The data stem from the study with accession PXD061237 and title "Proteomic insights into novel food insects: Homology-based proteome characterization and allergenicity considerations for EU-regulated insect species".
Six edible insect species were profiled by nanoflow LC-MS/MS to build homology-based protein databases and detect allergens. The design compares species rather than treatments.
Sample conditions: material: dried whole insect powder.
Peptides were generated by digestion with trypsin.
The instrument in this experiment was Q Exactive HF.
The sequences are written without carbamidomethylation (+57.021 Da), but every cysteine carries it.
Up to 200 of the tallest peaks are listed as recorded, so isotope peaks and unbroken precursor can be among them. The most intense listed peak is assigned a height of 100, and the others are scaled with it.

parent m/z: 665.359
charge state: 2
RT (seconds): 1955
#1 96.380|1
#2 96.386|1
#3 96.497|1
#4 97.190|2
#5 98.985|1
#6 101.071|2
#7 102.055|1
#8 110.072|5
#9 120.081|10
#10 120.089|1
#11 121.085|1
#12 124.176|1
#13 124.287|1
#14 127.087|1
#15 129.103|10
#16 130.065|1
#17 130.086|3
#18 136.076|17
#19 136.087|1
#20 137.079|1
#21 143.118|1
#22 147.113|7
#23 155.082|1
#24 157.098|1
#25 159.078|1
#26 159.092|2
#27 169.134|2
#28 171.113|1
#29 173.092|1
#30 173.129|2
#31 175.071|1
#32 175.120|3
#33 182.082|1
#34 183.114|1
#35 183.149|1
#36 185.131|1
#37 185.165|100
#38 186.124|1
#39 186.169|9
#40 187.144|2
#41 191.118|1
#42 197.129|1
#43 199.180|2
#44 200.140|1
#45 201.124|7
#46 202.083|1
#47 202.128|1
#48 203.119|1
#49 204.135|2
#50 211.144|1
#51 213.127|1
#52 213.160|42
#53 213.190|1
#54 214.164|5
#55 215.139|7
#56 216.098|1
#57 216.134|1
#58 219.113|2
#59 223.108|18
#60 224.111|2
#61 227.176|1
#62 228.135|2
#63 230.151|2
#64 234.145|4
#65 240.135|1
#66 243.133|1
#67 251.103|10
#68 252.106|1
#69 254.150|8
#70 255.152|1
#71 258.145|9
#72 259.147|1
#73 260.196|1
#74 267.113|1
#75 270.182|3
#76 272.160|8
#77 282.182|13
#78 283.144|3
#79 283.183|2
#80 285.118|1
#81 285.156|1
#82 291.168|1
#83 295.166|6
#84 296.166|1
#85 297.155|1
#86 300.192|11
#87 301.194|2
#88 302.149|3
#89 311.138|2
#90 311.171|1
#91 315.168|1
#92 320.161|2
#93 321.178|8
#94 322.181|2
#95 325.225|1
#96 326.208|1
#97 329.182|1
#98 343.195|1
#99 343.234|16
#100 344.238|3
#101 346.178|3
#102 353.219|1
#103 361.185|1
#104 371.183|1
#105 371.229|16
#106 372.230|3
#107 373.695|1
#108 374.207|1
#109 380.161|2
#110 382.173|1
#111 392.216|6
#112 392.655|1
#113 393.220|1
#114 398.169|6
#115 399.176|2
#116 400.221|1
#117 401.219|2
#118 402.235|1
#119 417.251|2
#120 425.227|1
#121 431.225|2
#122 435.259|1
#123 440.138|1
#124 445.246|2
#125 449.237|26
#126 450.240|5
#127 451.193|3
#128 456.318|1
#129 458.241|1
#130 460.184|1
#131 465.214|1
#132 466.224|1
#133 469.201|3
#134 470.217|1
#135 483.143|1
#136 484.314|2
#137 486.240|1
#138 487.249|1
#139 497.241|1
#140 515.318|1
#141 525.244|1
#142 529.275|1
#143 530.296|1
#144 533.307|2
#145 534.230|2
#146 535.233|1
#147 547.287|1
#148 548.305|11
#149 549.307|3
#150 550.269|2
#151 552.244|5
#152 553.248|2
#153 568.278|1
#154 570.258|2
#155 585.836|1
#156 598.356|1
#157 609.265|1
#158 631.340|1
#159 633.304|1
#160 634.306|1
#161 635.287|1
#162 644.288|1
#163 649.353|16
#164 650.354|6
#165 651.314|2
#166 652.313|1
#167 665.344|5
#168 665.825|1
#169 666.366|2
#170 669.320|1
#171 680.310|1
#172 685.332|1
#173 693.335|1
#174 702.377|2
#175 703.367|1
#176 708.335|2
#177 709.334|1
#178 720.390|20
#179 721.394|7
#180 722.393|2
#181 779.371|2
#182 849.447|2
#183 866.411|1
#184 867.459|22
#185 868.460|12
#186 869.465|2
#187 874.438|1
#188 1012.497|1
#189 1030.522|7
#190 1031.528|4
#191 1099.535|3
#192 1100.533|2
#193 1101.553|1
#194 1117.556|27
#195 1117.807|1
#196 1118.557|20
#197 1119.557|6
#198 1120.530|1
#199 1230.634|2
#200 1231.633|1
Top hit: VISYFATVGASSK (prob. 99%)
Modified residues: none | Molecular formula: C61H96N14O19 | Share of listed intensity explained: 74% | Bonds covered: 12 of 12 | Measured neutral mass: 1328.703 Da
Ions assigned: 120.081: immonium F | 121.085: immonium F M+1 | 129.103: y1-H2O | 130.086: y1-NH3 | 136.076: immonium Y | 137.079: immonium Y M+1 | 147.113: y1 | 155.082: int. AT-H2O | 157.098: int. VG | 159.078: int. AS | 173.092: int. AT | 173.129: int. IS-CO | 175.071: int. SS | 183.114: int. IS-H2O | 185.165: a2 | 186.169: a2 M+1 | 191.118: int. FA-CO | 201.124: int. IS | 202.128: int. IS M+1 | 213.160: b2 | 214.164: b2 M+1 | 216.098: int. GAS | 216.134: y2-H2O | 219.113: int. FA | 223.108: int. SY-CO | 224.111: int. SY-CO M+1 | 228.135: int. VGA | 234.145: y2 | 240.135: int. TVG-H2O | 251.103: int. SY | 252.106: int. SY M+1 | 254.150: int. ATV-H2O | 255.152: int. ATV-H2O M+1 | 258.145: int. TVG | 259.147: int. TVG M+1 | 272.160: int. ATV | 282.182: b3-H2O | 283.144: int. YF-CO | 283.183: b3-H2O M+1 | 300.192: b3 | 301.194: b3 M+1 | 302.149: int. FAT-H2O | 311.138: int. YF | 315.168: int. VGAS | 320.161: int. FAT | 321.178: y3 | 322.181: y3 M+1 | 329.182: int. ATVG | 374.207: y4-H2O | 380.161: int. SYF-H2O | 392.216: y4 | 393.220: y4 M+1 | 398.169: int. SYF | 399.176: int. SYF M+1 | 425.227: y9-H2O++ | 431.225: y5-H2O | 445.246: b4-H2O | 449.237: y5 | 450.240: y5 M+1 | 530.296: y6-H2O | 548.305: y6 | 549.307: y6 M+1 | 631.340: y7-H2O | 649.353: y7 | 650.354: y7 M+1 | 702.377: y8-H2O | 703.367: y8-NH3 | 720.390: y8 | 721.394: y8 M+1 | 722.393: y8 M+2 | 849.447: y9-H2O | 867.459: y9 | 868.460: y9 M+1 | 869.465: y9 M+2 | 1030.522: y10 | 1031.528: y10 M+1 | 1099.535: y11-H2O | 1100.533: y11-H2O M+1 | 1117.556: y11 | 1118.557: y11 M+1 | 1119.557: y11 M+2 | 1230.634: y12 | 1231.633: y12 M+1